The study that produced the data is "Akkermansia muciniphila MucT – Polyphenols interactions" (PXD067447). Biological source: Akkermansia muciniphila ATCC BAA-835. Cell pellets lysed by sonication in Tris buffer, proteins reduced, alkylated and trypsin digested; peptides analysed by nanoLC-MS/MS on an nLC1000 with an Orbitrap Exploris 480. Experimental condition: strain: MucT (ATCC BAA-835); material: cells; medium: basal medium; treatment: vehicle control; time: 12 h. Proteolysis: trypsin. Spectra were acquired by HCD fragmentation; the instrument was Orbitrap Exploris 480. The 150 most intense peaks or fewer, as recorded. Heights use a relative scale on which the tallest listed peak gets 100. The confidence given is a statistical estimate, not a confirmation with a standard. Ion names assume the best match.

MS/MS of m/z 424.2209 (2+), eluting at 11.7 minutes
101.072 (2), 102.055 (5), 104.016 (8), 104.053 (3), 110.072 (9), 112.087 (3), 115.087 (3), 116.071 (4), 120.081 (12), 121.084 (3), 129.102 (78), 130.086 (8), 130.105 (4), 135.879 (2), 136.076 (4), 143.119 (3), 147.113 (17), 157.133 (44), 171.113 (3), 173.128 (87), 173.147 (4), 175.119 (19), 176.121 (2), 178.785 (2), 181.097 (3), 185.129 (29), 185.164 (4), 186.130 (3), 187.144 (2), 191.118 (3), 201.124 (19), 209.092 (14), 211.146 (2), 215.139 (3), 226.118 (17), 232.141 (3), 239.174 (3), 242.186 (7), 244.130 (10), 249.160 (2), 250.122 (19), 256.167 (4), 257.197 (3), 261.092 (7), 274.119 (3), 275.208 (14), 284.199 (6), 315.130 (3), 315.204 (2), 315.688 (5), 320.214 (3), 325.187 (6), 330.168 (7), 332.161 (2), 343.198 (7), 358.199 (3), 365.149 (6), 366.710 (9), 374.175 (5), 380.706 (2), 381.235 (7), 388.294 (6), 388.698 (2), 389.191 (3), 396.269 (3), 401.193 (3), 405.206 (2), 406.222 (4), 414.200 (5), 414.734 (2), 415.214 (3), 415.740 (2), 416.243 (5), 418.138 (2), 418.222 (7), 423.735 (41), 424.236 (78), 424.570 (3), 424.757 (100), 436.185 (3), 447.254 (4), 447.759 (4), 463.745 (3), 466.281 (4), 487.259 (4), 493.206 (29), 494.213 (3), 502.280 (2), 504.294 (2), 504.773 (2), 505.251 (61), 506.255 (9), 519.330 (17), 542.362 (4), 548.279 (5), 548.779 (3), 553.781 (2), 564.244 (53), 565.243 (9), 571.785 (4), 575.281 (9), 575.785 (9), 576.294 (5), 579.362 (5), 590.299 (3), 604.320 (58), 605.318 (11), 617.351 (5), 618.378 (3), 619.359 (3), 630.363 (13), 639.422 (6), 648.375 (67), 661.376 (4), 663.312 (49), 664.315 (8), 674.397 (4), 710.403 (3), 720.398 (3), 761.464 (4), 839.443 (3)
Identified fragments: y(1)-18 at 129.102; y(1)-17 at 130.086; y(1)-18 M+1 at 130.105; y(1) at 147.113; a(2) at 157.133; b(2) at 185.129; b(2) M+1 at 186.130; y(2) at 250.122; b(3) at 284.199; int. AGAD at 315.130; y(7)^2 at 332.161; y(3) at 365.149; y(8)^2 at 388.698; precursor-18^2 at 415.214; y(4) at 436.185; y(5) at 493.206; y(5) M+1 at 494.213; y(6) at 564.244; y(6) M+1 at 565.243; y(7) at 663.312; y(7) M+1 at 664.315
Peptide: ALVAGADCK
How sure: secure
Modified residues: none
Chemical formula: C35H62N10O12S
Calculated monoisotopic mass: 846.4269 Da
Error: +0.4 ppm
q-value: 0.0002
Protein: Methylmalonyl-CoA mutase (Amuc_1984, B2UNS9)
Position in protein: 514-522
Observed mass: 846.427 Da
Residues the ladder does not order: none
Probable second peptide in the scan: SLEMIKK (2+), giving b(2) at 201.124; y(2) at 275.208; b(3) at 330.168; y(3) at 388.294; y(4) at 519.330; y(5) at 648.375